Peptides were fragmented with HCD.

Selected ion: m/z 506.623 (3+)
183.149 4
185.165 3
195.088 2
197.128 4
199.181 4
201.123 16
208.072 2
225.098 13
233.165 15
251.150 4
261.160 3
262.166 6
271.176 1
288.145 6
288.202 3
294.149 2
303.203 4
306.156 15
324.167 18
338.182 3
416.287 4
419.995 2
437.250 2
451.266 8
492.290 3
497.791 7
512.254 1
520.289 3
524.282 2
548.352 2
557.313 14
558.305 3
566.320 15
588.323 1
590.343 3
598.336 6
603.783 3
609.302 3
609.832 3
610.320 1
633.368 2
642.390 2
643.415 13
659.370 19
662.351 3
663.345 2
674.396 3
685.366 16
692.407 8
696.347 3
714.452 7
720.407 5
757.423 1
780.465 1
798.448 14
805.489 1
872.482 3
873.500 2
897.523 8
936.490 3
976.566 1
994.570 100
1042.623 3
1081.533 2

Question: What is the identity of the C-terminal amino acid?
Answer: That is arginine (R).

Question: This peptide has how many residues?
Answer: The peptide has 13 residues.

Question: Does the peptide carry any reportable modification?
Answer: Modifications to report: none.

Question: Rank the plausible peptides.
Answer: SLVSHPVLSFLYR, very high, 99%

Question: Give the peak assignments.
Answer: 994.570 y8 | 659.370 y11^2 | 324.167 VSH internal | 685.366 y5 | 201.123 b2 | 233.165 FL-CO internal | 566.320 y9^2 | 306.156 VSH-H2O internal | 798.448 y6 | 557.313 y9-H2O^2 | 225.098 SH internal | 451.266 y3 | 897.523 y7 | 692.407 a7 | 497.791 y8^2 | 598.336 y4 | 720.407 b7 | 197.128 PV internal | 261.160 FL internal | 338.182 y2 | 609.832 y10^2 | 437.250 LVSH internal | 524.282 b5 | 976.566 y8-H2O

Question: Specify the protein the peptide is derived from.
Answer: Gamma-tubulin complex component 3 (TUBGCP3, Q96CW5), residues 420 to 432.

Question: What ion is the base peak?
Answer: The ion y8 accounts for m/z 994.570: the last 8 residues (PVLSFLYR), charge 1+.

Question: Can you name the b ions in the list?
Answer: b2, b5 and b7.

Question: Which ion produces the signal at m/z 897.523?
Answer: The peak at m/z 897.523 belongs to y7, i.e. the last 7 residues (VLSFLYR), charge 1+.